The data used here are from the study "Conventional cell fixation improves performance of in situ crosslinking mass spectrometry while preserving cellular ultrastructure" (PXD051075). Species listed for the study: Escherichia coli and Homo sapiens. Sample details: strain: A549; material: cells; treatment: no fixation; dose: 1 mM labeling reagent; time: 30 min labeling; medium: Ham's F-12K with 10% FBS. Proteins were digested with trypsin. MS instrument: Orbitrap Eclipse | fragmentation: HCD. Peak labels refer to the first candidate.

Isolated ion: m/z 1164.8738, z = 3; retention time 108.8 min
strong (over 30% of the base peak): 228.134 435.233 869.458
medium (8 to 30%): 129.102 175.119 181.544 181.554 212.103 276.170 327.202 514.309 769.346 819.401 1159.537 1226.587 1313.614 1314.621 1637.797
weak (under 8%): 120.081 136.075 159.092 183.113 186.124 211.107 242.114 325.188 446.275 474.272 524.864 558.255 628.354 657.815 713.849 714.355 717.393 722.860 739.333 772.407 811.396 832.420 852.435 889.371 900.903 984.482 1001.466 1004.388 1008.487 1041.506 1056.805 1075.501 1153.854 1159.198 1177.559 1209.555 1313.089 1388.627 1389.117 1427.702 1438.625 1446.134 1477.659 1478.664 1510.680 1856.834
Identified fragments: y1 at 175.12, y4 at 514.31, y5 at 628.35, y7 at 772.41, y8 at 869.46, y8 2+ at 435.23, y9 at 984.48, y10 at 1041.51, y12 at 1226.59, y13 at 1313.61, y14 2+ at 713.85, y16 at 1637.80, y16 2+ at 819.40, y19 2+ at 1008.49, y22 2+ at 1209.56, y26 2+ at 1446.13, b2 at 228.13, b3 at 327.20, b4 at 474.27, b6 at 717.39, b7 at 832.42, b9 at 1075.50, b12 at 1477.66, b12 2+ at 739.33, y8-NH3 at 852.44, b2-NH3 at 211.11, b10-NH3 at 1159.54, a4 at 446.28, p-NH3 3+ at 1159.20, internal NP at 212.10, internal PGS at 242.11, internal FK at 276.17, internal PNL at 325.19, imm F at 120.08, imm Y at 136.08, imm W at 159.09, y14 2+ 13C at 714.36, y13 13C at 1314.62, b12 13C at 1478.66
ID: LNVFKN(+0.98)DQDTWDYTNPNLSGQGDPGSNPNKR
How sure: 0.99
PTMs: deamidation on N6 | Calculated monoisotopic mass: 3491.5978 Da | Precursor error: +0.5 ppm | Share of listed intensity explained: 77% | Bonds covered: 19 of 30 | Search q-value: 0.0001 | From protein: Heterogeneous nuclear ribonucleoprotein L (HNRNPL, P14866) | Species: Homo sapiens